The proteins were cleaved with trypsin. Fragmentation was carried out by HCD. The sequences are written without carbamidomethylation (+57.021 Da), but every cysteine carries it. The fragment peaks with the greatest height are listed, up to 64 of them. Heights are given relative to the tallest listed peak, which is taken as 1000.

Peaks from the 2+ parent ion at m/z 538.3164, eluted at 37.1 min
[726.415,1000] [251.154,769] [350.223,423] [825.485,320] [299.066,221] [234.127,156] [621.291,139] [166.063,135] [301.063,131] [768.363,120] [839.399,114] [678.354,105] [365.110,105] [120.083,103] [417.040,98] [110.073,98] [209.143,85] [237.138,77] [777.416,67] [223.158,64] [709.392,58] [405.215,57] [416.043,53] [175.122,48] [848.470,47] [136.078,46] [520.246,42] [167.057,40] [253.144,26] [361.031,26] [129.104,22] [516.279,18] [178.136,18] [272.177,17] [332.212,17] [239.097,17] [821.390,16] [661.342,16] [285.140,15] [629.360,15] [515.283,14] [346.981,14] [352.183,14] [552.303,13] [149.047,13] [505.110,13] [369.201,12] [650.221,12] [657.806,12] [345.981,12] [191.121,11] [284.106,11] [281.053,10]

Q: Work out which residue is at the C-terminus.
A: Arginine, written R.

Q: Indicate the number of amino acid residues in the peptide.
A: It contains 9 residues.

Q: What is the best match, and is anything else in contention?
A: IHVPIFHGR (confident, 99%)

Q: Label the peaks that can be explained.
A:
y1 175.122
y3 369.201
y4 516.279
y5 629.360
y6 726.415
y7 825.485
b2 251.154
b3 350.223
y6-NH3 709.392
b3-H2O 332.212
a2 223.158
internal-HV-CO 209.143
internal-HV 237.138
internal-FH 285.140
internal-PIFHG 552.303
imm. H 110.073
imm. F 120.083

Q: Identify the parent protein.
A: Killer cell immunoglobulin-like receptor 3DS1 (KIR3DS1, Q14943), residues 66 to 74.

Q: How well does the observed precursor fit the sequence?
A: A theoretical m/z of 538.3116 puts the error at +8.9 ppm.

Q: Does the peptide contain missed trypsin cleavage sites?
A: None.